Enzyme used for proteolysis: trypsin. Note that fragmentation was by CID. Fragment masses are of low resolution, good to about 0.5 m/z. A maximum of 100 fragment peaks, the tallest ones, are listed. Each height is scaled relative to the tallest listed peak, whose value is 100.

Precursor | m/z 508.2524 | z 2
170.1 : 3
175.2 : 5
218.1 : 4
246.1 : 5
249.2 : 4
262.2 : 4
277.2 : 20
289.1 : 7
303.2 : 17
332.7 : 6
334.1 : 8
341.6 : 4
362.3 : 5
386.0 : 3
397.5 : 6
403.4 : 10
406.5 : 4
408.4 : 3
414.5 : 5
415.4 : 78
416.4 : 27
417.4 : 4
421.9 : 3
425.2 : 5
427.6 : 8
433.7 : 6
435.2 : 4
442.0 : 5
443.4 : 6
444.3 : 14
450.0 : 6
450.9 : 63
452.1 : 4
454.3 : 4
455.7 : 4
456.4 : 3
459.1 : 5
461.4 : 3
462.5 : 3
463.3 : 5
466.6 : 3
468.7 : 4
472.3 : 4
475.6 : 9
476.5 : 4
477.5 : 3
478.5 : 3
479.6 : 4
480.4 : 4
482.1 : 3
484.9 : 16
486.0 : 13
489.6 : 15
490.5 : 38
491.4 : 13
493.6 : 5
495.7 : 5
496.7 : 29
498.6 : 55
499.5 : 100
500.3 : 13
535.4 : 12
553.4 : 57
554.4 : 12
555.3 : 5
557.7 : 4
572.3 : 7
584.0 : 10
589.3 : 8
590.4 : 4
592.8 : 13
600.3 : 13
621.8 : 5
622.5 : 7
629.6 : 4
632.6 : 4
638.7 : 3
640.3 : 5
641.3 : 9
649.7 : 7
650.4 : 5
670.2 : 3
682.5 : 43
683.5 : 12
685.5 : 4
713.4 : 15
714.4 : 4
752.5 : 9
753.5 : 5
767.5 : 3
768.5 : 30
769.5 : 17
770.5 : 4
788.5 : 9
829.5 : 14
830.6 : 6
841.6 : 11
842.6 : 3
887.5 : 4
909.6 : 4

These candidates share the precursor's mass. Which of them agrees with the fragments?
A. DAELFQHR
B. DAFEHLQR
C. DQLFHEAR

DAFEHLQR, option B.

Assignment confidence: high
Annotation: y1 at 175.2; y4++ at 277.2; y2 at 303.2; b3 at 334.1; y6++ at 415.4; y3 at 416.4; y3 isotope at 417.4; y7++ at 450.9; b4 at 463.3; parent-H2O++ at 499.5; y4 at 553.4; y4 isotope at 554.4; b5 at 600.3; y5 at 682.5; y5 isotope at 683.5; b6 at 713.4; b6 isotope at 714.4; y6 at 829.5; y6 isotope at 830.6; b7 at 841.6; b7 isotope at 842.6